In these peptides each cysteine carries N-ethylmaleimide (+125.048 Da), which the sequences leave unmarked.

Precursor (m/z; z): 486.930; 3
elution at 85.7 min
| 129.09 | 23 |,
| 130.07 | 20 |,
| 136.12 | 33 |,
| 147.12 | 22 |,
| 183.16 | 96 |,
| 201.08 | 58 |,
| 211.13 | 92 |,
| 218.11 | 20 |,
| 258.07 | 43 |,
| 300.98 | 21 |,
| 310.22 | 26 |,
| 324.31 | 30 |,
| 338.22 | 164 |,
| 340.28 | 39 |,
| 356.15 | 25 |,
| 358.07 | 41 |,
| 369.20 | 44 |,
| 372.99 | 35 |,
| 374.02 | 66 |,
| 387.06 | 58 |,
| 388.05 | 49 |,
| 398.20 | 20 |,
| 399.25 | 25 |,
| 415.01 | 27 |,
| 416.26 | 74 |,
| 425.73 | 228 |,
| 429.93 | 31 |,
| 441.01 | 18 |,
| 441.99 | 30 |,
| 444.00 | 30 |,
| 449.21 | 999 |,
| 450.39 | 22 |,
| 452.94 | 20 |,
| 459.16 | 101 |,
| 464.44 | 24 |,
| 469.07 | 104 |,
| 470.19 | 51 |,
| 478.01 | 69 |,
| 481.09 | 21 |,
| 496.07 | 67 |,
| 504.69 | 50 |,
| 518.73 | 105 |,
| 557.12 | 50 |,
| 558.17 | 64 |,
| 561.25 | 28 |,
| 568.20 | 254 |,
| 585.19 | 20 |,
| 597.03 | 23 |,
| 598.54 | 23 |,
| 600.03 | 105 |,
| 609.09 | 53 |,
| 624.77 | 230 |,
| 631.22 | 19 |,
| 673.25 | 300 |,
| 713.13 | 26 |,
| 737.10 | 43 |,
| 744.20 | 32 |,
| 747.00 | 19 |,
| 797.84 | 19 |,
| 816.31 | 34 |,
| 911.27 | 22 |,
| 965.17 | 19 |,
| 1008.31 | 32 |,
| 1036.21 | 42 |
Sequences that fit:
1) IPLVADIHFDYR (99%)
Formula: C69H103N17O18
Precursor neutral mass: 1457.768 Da
Order not fixed by the main ion series: A5-D6, F9-D10, Y11-R12
Annotated peaks:
| 129.09 | 23 | <unassigned>,
| 130.07 | 20 | <unassigned>,
| 136.12 | 33 | <immonium Y>,
| 147.12 | 22 | <unassigned>,
| 183.16 | 96 | <a2>,
| 201.08 | 58 | <unassigned>,
| 211.13 | 92 | <b2>,
| 218.11 | 20 | <unassigned>,
| 258.07 | 43 | <unassigned>,
| 300.98 | 21 | <unassigned>,
| 310.22 | 26 | <unassigned>,
| 324.31 | 30 | <b3>,
| 338.22 | 164 | <y2>,
| 340.28 | 39 | <unassigned>,
| 356.15 | 25 | <unassigned>,
| 358.07 | 41 | <unassigned>,
| 369.20 | 44 | <unassigned>,
| 372.99 | 35 | <unassigned>,
| 374.02 | 66 | <unassigned>,
| 387.06 | 58 | <unassigned>,
| 388.05 | 49 | <unassigned>,
| 398.20 | 20 | <unassigned>,
| 399.25 | 25 | <unassigned>,
| 415.01 | 27 | <unassigned>,
| 416.26 | 74 | <unassigned>,
| 425.73 | 228 | <y6++>,
| 429.93 | 31 | <unassigned>,
| 441.01 | 18 | <unassigned>,
| 441.99 | 30 | <unassigned>,
| 444.00 | 30 | <unassigned>,
| 449.21 | 999 | <y11+++>,
| 450.39 | 22 | <unassigned>,
| 452.94 | 20 | <unassigned>,
| 459.16 | 101 | <unassigned>,
| 464.44 | 24 | <unassigned>,
| 469.07 | 104 | <unassigned>,
| 470.19 | 51 | <unassigned>,
| 478.01 | 69 | <unassigned>,
| 481.09 | 21 | <unassigned>,
| 496.07 | 67 | <unassigned>,
| 504.69 | 50 | <unassigned>,
| 518.73 | 105 | <y8++>,
| 557.12 | 50 | <unassigned>,
| 558.17 | 64 | <unassigned>,
| 561.25 | 28 | <b10++>,
| 568.20 | 254 | <y9++>,
| 585.19 | 20 | <unassigned>,
| 597.03 | 23 | <unassigned>,
| 598.54 | 23 | <unassigned>,
| 600.03 | 105 | <y4>,
| 609.09 | 53 | <unassigned>,
| 624.77 | 230 | <y10++>,
| 631.22 | 19 | <unassigned>,
| 673.25 | 300 | <y11++>,
| 713.13 | 26 | <unassigned>,
| 737.10 | 43 | <y5>,
| 744.20 | 32 | <unassigned>,
| 747.00 | 19 | <unassigned>,
| 797.84 | 19 | <unassigned>,
| 816.31 | 34 | <unassigned>,
| 911.27 | 22 | <unassigned>,
| 965.17 | 19 | <unassigned>,
| 1008.31 | 32 | <unassigned>,
| 1036.21 | 42 | <unassigned>

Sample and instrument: Enzymatic digestion was performed using trypsin. Note that the data were acquired on Orbitrap Fusion Lumos with HCD fragmentation. Expect fragment mass errors of up to 0.5 m/z.